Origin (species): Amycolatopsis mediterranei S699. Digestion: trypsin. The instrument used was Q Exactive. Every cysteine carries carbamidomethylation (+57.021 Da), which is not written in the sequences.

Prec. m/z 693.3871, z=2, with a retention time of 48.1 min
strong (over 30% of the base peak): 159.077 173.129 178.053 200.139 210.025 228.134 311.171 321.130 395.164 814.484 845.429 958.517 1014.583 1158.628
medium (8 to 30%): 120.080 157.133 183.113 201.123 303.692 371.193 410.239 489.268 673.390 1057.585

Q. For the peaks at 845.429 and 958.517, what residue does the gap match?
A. The observed gap, 113.088, agrees with the residue mass of leucine or isoleucine (L/I), 113.084.

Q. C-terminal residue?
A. K, that is, lysine.

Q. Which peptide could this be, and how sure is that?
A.
1. NLTVIGDAIDNIK [0.99]

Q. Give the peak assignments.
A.
m/z 173.129: int(TV-CO)
m/z 183.113: int(TV-H2O)
m/z 200.139: a2
m/z 201.123: int(TV)
m/z 228.134: b2
m/z 311.171: b3-H2O
m/z 410.239: b4-H2O
m/z 489.268: y4
m/z 673.390: y6
m/z 845.429: y8
m/z 958.517: y9
m/z 1057.585: y10
m/z 1158.628: y11

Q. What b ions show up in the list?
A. b2.

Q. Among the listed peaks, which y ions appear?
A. y4, y6, y8, y9, y10 and y11.

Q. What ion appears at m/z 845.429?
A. Assignment for m/z 845.429: y8, i.e. the last 8 residues (GDAIDNIK), charge 1+.

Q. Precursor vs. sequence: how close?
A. The theoretical value, m/z 693.3854, yields a relative error of +2.5 ppm.